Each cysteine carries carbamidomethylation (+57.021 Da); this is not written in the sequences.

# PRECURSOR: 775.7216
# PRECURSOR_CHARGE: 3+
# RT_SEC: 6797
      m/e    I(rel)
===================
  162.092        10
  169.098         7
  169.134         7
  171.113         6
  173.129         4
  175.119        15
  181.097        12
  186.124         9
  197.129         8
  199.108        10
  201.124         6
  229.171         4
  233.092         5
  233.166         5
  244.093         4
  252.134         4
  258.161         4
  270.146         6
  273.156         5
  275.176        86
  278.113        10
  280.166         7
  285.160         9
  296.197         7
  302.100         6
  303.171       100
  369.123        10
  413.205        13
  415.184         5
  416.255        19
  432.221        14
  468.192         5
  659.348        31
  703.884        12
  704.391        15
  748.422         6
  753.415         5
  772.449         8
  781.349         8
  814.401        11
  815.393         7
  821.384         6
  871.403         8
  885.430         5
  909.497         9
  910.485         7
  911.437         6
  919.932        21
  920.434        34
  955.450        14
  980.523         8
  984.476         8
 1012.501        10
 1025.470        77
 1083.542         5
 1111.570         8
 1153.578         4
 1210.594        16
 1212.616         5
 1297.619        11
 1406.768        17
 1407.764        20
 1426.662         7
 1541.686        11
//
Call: [Acetyl]-IFIAPTVDESGKPFSFDEQR [very likely, 85%]
Modifications: acetylation on the N-terminus | Chemical formula: C106H157N25O34 | Explained intensity: 63% | Cleavages seen: 12 of 19 | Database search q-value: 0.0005 | Observed mass: 2324.143 Da
Peaks accounted for:
169.098,int AP
171.113,int PT-CO
173.129,int TV-CO
175.119,y(1)
181.097,int PT-H2O
186.124,int GK
199.108,int PT
201.124,int TV
252.134,int APT-H2O
270.146,int APT
273.156,int SGK
275.176,a(2)
285.160,b(2)-H2O
303.171,b(2)
413.205,int PTVD
416.255,b(3)
432.221,y(3)
781.349,y(6)
871.403,y(15)^2
919.932,y(16)^2
920.434,y(16)^2 iso1
955.450,y(17)^2
1025.470,y(8)
1210.594,y(10)
1297.619,y(11)
1426.662,y(12)
1541.686,y(13)

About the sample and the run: The sample originates from Bombyx mori. Recorded for this sample: material: whole animal; time: egg, freshly laid (white); stage: egg. Digestion: trypsin. The peptide ions were fragmented by HCD; the mass spectrometer was Orbitrap Exploris 480.